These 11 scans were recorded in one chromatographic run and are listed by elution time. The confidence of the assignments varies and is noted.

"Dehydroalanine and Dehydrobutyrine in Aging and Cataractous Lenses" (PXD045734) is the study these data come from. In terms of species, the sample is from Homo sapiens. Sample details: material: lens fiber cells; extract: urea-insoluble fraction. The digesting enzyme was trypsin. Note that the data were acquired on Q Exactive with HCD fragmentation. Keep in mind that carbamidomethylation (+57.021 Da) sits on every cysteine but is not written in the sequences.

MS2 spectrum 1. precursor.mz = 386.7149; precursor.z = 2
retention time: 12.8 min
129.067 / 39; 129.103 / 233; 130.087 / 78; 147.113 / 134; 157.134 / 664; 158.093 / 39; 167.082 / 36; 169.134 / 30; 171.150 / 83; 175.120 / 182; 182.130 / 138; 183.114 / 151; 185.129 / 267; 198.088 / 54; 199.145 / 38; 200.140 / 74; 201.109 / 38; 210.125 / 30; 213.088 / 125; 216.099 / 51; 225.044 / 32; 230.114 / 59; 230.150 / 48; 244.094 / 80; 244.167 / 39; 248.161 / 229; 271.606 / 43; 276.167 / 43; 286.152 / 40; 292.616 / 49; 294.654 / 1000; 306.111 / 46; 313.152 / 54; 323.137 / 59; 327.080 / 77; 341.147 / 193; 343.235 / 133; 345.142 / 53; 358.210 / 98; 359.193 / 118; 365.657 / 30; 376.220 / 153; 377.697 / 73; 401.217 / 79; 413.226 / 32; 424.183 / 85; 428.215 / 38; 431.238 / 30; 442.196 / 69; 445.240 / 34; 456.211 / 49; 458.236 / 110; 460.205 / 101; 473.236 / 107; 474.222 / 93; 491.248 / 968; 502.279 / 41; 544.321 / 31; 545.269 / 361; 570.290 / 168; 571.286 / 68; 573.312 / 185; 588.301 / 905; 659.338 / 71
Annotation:
y1	147.113
y2	248.161
y3	376.220
y4	491.248
y5	588.301
y5^2	294.654
y6	659.338
b2	185.129
y1-18	129.103
y1-17	130.087
y2-18	230.150
y3-18	358.210
y3-17	359.193
y4-18	473.236
y4-17	474.222
y5-18	570.290
a2	157.134
int. PN[Deamidated]	213.088
int. N[Deamidated]Q-28	216.099
int. QT	230.114
int. N[Deamidated]Q	244.094
int. PN[Deamidated]Q	341.147
int. N[Deamidated]QT	345.142
int. PN[Deamidated]QT	442.196
Rank 1: LAPN[Deamidated]QTK
How sure: secure, 99%

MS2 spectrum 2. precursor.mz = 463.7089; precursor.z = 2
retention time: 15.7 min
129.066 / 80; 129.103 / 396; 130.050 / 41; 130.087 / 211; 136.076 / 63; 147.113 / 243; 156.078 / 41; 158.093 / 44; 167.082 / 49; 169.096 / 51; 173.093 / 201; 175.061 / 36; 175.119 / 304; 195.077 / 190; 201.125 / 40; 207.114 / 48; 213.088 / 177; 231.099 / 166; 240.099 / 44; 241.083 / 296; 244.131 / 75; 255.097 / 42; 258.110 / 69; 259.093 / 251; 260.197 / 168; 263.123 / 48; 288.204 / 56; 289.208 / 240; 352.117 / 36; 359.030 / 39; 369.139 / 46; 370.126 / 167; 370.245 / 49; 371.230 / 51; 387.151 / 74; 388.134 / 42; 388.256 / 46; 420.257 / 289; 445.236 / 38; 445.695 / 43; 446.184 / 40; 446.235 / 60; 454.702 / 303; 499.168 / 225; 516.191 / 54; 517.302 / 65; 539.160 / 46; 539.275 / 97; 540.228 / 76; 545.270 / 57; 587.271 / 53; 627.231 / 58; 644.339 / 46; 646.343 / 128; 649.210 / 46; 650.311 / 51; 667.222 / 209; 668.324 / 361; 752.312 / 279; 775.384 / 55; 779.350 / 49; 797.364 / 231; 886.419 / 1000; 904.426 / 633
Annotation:
y1	147.113
y2	260.197
y3	388.256
y4	539.275
y5	668.324
y6	797.364
b2	259.093
b3	388.134
b4	539.160
b5	667.222
y1-18	129.103
y1-17	130.087
y3-18	370.245
y3-17	371.230
y5-18	650.311
y6-18	779.350
b2-18	241.083
b3-18	370.126
b5-18	649.210
a2	231.099
p-18^2	454.702
Rank 1: EEEEQLK plus a sodium ion in place of a proton (+21.982 Da), site not determined
How sure: probable, 90%

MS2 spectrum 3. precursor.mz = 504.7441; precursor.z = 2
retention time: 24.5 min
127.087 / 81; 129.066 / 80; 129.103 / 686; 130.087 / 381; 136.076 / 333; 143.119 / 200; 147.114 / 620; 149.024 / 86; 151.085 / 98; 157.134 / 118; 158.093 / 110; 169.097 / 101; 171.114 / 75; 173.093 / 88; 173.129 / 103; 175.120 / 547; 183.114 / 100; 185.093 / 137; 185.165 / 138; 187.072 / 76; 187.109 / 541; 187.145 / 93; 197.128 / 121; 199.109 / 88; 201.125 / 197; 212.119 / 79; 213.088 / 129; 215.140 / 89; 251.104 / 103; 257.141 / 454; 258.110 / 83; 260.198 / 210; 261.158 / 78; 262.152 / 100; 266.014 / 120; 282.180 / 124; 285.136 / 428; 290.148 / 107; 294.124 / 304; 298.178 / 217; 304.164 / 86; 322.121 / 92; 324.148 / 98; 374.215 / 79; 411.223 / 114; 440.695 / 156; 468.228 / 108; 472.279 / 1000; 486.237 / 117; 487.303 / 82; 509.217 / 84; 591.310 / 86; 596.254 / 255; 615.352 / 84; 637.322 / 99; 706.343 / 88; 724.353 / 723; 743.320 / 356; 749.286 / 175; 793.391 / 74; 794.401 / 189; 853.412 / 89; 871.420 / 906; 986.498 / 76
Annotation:
y1	147.114
y2	260.198
y3	411.223
y5	637.322
y6	724.353
y7	871.420
b2	285.136
b6	749.286
y1-18	129.103
y1-17	130.087
y6-18	706.343
y7-18	853.412
a2	257.141
Rank 1: HFSPEELK + a sodium ion in place of a proton (+21.982 Da) (site open)
How sure: probable, 90%

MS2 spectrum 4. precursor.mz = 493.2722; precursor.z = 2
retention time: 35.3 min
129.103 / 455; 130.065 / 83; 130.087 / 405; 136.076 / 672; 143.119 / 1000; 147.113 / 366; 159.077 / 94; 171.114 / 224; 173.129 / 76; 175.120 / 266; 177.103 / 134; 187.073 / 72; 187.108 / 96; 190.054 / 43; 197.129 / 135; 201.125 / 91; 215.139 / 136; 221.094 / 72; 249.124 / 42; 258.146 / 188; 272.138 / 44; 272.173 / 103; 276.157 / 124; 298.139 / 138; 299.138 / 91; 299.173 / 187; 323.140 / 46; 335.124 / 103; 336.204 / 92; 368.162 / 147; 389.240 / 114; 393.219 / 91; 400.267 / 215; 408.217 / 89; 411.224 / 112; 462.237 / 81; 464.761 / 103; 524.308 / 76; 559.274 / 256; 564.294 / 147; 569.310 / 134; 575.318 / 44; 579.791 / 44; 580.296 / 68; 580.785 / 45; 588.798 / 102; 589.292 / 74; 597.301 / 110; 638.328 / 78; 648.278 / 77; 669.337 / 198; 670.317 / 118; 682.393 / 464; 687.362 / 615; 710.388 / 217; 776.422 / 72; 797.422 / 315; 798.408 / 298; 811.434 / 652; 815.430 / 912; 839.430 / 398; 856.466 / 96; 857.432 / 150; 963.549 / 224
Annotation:
y1	147.113
y2	298.139
y3	411.224
y4	524.308
y6	815.430
y6^2	408.217
y7^2	464.761
b2	171.114
b3	299.173
b4	462.237
b5	575.318
b7	839.430
y1-18	129.103
y1-17	130.087
y6-18	797.422
y6-17	798.408
a2	143.119
a7	811.434
imm. Y	136.076
Rank 1: GLQYLLEK, carrying a sodium ion in place of a proton (+21.982 Da) at an undetermined site
How sure: probable, 90%

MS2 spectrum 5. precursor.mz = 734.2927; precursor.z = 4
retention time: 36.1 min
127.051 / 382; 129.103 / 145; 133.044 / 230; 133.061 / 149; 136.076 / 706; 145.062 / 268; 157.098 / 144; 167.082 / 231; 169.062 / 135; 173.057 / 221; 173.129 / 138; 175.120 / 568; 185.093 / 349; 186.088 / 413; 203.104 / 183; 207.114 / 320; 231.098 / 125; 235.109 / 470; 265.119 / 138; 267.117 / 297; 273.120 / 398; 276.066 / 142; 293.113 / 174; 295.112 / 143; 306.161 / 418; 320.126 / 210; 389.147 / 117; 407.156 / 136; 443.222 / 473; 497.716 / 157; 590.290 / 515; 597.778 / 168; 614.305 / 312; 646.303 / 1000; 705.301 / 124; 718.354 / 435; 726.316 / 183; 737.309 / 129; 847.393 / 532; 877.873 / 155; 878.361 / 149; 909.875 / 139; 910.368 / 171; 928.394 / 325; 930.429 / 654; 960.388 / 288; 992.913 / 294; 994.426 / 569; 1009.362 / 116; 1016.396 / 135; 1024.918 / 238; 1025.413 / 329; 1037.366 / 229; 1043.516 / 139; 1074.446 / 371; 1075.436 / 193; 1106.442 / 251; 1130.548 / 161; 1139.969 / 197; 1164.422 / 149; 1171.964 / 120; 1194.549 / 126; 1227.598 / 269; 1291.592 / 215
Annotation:
y1	175.120
y2	306.161
y3	443.222
y4	590.290
y5	718.354
y6	847.393
y7	994.426
y7^2	497.716
y9	1194.549
y9^2	597.778
y10	1291.592
y10^2	646.303
y11^2	726.316
y14^2	909.875
y15^2	960.388
y16^2	1024.918
y17^2	1106.442
y18^2	1171.964
b2	173.057
b3	320.126
b4	407.156
y7-64	930.429
y8-64	1043.516
y9-64	1130.548
y10-64	1227.598
y10-64^2	614.305
y14-64^2	877.873
y15-64^2	928.394
y16-64^2	992.913
y16-17^2	1016.396
y17-64^2	1074.446
y18-64^2	1139.969
b4-18	389.147
a2	145.062
int. PS-28	157.098
int. PS-18	167.082
int. PS	185.093
int. GQ	186.088
int. TT	203.104
int. FS-28	207.114
int. ET	231.098
int. FS	235.109
int. YE-28	265.119
int. MY-28	267.117
int. SGQ	273.120
int. YE	293.113
int. MY	295.112
imm. C(cam)	133.044
imm. Y	136.076
y14^2+i	910.368
y16^2+i	1025.413
Rank 1: GDFSGQMYETTEDCPSIM[Oxidation]EQFHMR + a sodium ion in place of a proton (+21.982 Da) (site open)
How sure: probable, 90%

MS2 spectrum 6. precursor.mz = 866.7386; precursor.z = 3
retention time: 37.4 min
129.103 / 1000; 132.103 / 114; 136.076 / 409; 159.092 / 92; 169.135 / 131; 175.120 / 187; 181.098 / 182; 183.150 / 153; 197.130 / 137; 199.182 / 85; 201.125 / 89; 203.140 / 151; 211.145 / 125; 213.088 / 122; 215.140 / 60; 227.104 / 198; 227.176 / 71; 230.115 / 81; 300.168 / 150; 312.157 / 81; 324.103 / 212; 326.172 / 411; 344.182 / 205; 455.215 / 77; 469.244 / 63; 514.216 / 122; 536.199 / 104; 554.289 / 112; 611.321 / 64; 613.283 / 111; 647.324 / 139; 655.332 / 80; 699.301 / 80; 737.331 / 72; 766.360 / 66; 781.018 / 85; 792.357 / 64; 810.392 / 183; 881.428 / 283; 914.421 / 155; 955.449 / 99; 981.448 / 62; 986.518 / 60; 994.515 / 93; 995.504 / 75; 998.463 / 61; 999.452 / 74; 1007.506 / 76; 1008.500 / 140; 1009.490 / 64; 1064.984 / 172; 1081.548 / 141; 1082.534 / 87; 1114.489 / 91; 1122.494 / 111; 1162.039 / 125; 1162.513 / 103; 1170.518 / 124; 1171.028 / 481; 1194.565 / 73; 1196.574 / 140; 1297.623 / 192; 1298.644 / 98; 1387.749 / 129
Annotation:
y1	175.120
y5	647.324
y6	810.392
y7	881.428
y8	994.515
y9	1081.548
y10	1196.574
y11	1297.623
b2	324.103
int. GNK	300.168
imm. Y	136.076
imm. W	159.092
Rank 1: YCLGNKCYLQTDSIAYWNATR picked at isotope +1
How sure: probable, 85%

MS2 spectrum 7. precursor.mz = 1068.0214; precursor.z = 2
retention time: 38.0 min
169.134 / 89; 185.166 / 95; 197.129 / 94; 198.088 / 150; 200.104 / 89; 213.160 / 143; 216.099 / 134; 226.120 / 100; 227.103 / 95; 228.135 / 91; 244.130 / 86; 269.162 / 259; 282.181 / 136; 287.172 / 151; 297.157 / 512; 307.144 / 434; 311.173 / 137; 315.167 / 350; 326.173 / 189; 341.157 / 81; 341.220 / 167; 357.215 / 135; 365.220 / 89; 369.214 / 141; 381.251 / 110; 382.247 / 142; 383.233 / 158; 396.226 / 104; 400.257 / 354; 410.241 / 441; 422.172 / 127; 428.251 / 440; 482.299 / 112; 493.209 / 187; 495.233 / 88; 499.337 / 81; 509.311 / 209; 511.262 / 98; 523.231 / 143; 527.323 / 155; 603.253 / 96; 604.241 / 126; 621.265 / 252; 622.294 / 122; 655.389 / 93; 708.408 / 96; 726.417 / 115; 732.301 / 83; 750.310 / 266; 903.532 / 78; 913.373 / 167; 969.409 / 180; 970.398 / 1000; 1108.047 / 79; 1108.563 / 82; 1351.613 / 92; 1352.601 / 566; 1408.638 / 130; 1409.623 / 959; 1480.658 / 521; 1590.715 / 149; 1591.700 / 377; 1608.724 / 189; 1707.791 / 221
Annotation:
y2	307.144
y3	422.172
y4	493.209
y5	621.265
y6	750.310
y7	913.373
y8	970.398
y11	1352.601
y12	1409.623
y13	1480.658
y14	1608.724
y15	1707.791
b3	216.099
b4	315.167
b5	428.251
b6	527.323
b8	726.417
y5-17	604.241
y6-18	732.301
y14-18	1590.715
y14-17	1591.700
b3-18	198.088
b4-18	297.157
b5-18	410.241
b6-18	509.311
b8-18	708.408
a4	287.172
a5	400.257
int. VL-28	185.166
int. QA	200.104
int. VL	213.160
int. AGP	226.120
int. VQ	228.135
int. GSV	244.130
int. LVQ	341.220
int. GSVL	357.215
Rank 1: AGSVLVQAGPWVGYEQAN[Deamidated]CK
How sure: secure, 99%

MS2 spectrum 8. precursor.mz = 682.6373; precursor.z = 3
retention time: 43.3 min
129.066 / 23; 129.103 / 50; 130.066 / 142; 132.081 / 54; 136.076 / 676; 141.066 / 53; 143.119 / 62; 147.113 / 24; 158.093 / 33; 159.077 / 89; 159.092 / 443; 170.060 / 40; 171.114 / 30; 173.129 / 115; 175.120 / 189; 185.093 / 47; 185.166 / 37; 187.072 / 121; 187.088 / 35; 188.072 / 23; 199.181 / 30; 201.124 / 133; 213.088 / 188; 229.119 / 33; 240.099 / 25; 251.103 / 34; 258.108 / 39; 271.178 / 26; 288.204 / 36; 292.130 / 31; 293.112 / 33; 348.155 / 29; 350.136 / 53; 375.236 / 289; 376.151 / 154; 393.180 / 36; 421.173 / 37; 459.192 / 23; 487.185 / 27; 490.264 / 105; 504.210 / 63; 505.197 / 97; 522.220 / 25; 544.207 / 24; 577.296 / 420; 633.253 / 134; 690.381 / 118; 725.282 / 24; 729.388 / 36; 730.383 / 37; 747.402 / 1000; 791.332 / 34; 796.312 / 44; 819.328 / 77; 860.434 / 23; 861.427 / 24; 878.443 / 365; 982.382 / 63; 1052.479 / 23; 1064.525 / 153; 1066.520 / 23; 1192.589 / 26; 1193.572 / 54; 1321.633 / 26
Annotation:
y1	175.120
y2	288.204
y3	375.236
y4	490.264
y5	577.296
y6	690.381
y7	747.402
y8	878.443
y9	1064.525
y10	1193.572
y11	1321.633
b2	187.072
b3	350.136
b6	725.282
b8	982.382
y1-17	158.093
y2-17	271.178
y7-18	729.388
y7-17	730.383
y8-18	860.434
b5-18	544.207
a2	159.077
int. GL-28	143.119
int. GL	171.114
int. LS-28	173.129
int. PD-28	185.093
int. LS	201.124
int. PD	213.088
int. QQ[Deamidated]	258.108
int. YQ	292.130
int. EY	293.112
int. YPD	376.151
int. YQQ[Deamidated]	421.173
int. PDYQ	504.210
int. EYPD	505.197
int. PDYQQ[Deamidated]	633.253
imm. Y	136.076
imm. W	159.092
Rank 1: GEYPDYQQ[Deamidated]WMGLSDSIR
How sure: favoured, 75%
Runners-up: GEYPDYQ[Deamidated]QWMGLSDSIR [outside chance, 25%]
These differ only in where the modification sits.

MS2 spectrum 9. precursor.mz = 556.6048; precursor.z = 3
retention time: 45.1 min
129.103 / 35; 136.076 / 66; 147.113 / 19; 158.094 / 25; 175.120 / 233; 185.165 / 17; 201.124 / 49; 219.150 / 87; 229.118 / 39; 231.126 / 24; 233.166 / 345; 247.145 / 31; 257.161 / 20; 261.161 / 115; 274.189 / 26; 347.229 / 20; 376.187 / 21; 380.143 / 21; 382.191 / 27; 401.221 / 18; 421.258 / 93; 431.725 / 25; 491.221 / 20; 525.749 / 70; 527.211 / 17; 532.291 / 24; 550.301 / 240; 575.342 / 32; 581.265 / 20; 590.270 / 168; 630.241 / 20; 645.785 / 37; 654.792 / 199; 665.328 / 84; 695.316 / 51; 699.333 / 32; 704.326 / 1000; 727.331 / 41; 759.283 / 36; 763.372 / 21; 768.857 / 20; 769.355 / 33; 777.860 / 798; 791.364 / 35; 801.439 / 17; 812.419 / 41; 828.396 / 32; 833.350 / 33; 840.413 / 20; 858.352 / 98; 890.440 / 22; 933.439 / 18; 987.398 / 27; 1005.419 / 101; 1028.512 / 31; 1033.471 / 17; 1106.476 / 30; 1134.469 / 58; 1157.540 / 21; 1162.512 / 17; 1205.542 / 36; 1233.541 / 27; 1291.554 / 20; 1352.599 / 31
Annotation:
y1	175.120
y2	274.189
y3	421.258
y4	550.301
y5	665.328
y6	828.396
y8	1028.512
y9^2	590.270
y10^2	654.792
y11^2	704.326
y12^2	777.860
b2	261.161
b6	727.331
b7	840.413
y1-17	158.094
y2-17	257.161
y4-18	532.291
y9-17	1162.512
y9-18^2	581.265
y10-17	1291.554
y10-18^2	645.785
y11-18^2	695.316
y12-18^2	768.857
y12-17^2	769.355
a2	233.166
a6	699.333
a7	812.419
int. SI	201.124
int. FV-28	219.150
int. VE	229.118
int. FV	247.145
int. FVE	376.187
int. VEE[Cation:Na]	380.143
int. FVEE[Cation:Na]	527.211
imm. Y	136.076
Rank 1: IFVEESIYDEFVR with a sodium ion in place of a proton (+21.982 Da) (unlocalised)
How sure: probable, 90%

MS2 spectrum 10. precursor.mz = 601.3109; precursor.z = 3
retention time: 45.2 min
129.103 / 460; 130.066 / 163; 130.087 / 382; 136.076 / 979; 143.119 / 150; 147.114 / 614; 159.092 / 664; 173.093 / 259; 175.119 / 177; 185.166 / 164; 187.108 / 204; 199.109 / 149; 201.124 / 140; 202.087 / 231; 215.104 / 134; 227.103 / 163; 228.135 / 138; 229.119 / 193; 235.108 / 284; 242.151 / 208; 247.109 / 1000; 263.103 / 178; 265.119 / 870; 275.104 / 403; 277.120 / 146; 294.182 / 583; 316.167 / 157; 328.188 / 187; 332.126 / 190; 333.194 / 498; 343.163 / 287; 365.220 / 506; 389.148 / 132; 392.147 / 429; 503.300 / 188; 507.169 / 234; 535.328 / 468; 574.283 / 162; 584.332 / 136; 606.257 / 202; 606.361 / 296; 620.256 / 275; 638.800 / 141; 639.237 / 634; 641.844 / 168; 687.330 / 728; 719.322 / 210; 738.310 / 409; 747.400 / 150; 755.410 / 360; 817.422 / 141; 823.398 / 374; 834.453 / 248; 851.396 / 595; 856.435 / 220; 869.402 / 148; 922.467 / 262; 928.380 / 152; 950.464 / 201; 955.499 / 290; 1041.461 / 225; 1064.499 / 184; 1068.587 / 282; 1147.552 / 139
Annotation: no assignments
Rank 1: unknown

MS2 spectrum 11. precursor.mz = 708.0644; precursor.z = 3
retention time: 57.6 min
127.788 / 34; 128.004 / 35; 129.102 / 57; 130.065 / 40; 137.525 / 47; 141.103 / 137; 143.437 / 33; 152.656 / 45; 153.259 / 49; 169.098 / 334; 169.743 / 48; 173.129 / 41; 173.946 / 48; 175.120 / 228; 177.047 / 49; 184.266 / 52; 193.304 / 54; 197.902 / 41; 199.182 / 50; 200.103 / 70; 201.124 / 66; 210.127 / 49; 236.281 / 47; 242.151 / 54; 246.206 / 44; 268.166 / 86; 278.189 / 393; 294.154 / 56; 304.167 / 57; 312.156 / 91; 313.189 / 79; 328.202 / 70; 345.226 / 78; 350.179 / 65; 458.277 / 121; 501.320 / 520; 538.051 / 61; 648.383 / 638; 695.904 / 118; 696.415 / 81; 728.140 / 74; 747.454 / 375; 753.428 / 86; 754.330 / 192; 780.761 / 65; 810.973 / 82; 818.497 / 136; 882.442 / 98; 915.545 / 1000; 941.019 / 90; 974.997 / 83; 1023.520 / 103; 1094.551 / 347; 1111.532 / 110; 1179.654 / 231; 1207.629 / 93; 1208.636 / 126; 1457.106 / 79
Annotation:
y1	175.120
y3	345.226
y5	501.320
y6	648.383
y7	747.454
y8	818.497
y9	915.545
y9^2	458.277
y15^2	753.428
y18^2	941.019
b3	242.151
b7	754.330
b10	1023.520
b11	1094.551
b12	1207.629
y3-17	328.202
int. PA-28	141.103
int. PA	169.098
int. PAV	268.166
int. VFG	304.167
b12+i	1208.636
Rank 1: AAVFDLDGVLALPAVFGVLGR and a sodium ion in place of a proton (+21.982 Da), position not fixed by the fragments
How sure: probable, 90%